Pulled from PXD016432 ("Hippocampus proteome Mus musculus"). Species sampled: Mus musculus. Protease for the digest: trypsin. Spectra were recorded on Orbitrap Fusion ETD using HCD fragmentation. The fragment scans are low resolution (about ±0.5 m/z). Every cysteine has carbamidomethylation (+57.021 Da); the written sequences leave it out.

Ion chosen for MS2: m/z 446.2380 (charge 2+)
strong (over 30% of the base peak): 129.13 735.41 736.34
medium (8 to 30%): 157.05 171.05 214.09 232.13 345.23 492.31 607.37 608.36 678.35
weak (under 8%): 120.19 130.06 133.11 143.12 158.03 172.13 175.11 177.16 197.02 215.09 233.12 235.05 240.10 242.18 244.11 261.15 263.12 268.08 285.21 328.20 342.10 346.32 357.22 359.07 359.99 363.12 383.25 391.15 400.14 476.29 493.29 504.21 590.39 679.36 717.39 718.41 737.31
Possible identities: {"(carb)-IGADFLGR": "80%"}
Peak labels:
735.41	y7
129.13	a1
736.34	y7 M+1
492.31	y4
607.37	y5
214.09	b2
157.05	b1
678.35	y6
232.13	y2
345.23	y3
608.36	y5 M+1
493.29	y4 M+1
175.11	y1
679.36	y6 M+1
718.41	y7-NH3
268.08	b3-NH3